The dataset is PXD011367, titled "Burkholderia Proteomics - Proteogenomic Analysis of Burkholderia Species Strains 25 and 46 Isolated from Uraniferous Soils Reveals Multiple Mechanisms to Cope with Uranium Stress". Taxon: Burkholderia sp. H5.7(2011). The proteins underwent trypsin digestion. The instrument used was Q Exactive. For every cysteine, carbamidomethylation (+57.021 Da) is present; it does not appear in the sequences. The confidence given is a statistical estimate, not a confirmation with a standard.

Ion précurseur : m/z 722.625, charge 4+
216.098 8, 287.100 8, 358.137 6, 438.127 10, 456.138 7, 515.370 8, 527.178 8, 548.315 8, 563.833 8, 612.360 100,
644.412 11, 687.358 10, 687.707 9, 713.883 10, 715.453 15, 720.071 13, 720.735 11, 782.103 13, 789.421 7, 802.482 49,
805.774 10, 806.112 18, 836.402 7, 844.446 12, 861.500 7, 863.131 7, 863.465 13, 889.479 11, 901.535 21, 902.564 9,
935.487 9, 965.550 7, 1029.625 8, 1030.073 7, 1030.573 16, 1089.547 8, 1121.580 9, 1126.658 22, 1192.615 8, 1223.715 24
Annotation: 287.100 (internal DNG) | 358.137 (b4) | 456.138 (b5-NH3) | 515.370 (y4) | 527.178 (b6-NH3) | 563.833 (y10++) | 612.360 (y11++) | 644.412 (y5) | 715.453 (y6) | 720.071 (y20+++) | 782.103 (y21+++) | 802.482 (y7) | 805.774 (y22+++) | 806.112 (y22+++ iso1) | 861.500 (y16++) | 863.131 (y24+++) | 863.465 (y24+++ iso1) | 901.535 (y8) | 965.550 (y18++) | 1029.625 (y9) | 1030.073 (y19++) | 1030.573 (y19++ iso1) | 1126.658 (y10) | 1223.715 (y11)
Ranked matches:
#1 ADNGDAWVEAHGEKLAPPQVSAEVLRK [secure]
Mods: none; Chemical formula: C126H199N37O41; Explained intensity: 74%; Bonds covered: 16 of 26; Neutral mass: 2886.471 Da; Residues whose order the peaks leave open: A1-N3, A10-H11, G12-A16, V24-K27